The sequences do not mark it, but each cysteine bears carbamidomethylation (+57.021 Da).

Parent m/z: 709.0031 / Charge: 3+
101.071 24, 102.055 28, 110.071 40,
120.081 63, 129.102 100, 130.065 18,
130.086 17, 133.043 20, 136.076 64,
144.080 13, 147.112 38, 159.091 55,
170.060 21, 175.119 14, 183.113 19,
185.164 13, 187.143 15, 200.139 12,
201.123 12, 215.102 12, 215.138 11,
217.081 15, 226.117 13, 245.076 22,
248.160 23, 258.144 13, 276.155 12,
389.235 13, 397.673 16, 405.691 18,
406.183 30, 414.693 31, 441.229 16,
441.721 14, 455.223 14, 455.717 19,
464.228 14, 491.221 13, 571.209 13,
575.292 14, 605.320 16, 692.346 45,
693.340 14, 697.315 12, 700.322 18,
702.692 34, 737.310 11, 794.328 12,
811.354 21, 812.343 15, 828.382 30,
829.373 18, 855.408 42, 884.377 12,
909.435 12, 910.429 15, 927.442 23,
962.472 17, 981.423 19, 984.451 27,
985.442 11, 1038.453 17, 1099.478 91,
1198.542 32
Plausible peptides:
1) QVKDNENVVN[Deamidated]EYSSELEK - firm, 99%
Elemental formula: C89H141N23O37
Monoisotopic mass: 2123.9859 Da
Share of listed intensity explained: 57%
Bonds covered: 9 of 17
Protein match: Fibrinogen beta chain (FGB, P02675)
Species: Homo sapiens
Observed mass: 2123.987 Da
What each peak is:
101.071 24 [a(1)], 102.055 28 [imm(E)], 110.071 40 [unknown],
120.081 63 [unknown], 129.102 100 [y(1)-18], 130.065 18 [unknown],
130.086 17 [y(1)-17], 133.043 20 [unknown], 136.076 64 [imm(Y)],
144.080 13 [unknown], 147.112 38 [y(1)], 159.091 55 [unknown],
170.060 21 [unknown], 175.119 14 [unknown], 183.113 19 [unknown],
185.164 13 [unknown], 187.143 15 [unknown], 200.139 12 [a(2)],
201.123 12 [unknown], 215.102 12 [internal VN[Deamidated]], 215.138 11 [unknown],
217.081 15 [internal SE], 226.117 13 [unknown], 245.076 22 [internal N[Deamidated]E],
248.160 23 [unknown], 258.144 13 [y(2)-18], 276.155 12 [y(2)],
389.235 13 [y(3)], 397.673 16 [unknown], 405.691 18 [b(7)-18^2],
406.183 30 [b(7)-17^2], 414.693 31 [b(7)^2], 441.229 16 [unknown],
441.721 14 [unknown], 455.223 14 [b(8)-18^2], 455.717 19 [b(8)-17^2],
464.228 14 [b(8)^2], 491.221 13 [unknown], 571.209 13 [unknown],
575.292 14 [unknown], 605.320 16 [unknown], 692.346 45 [y(6)],
693.340 14 [unknown], 697.315 12 [b(6)-17], 700.322 18 [unknown],
702.692 34 [unknown], 737.310 11 [unknown], 794.328 12 [unknown],
811.354 21 [b(7)-17], 812.343 15 [unknown], 828.382 30 [b(7)],
829.373 18 [unknown], 855.408 42 [y(7)], 884.377 12 [unknown],
909.435 12 [b(8)-18], 910.429 15 [b(8)-17], 927.442 23 [b(8)],
962.472 17 [unknown], 981.423 19 [unknown], 984.451 27 [y(8)],
985.442 11 [unknown], 1038.453 17 [unknown], 1099.478 91 [y(9)],
1198.542 32 [y(10)]

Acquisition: Sample: Homo sapiens. Recorded for this sample: material: ejaculated spermatozoa. Digested with trypsin. Frag. method: HCD.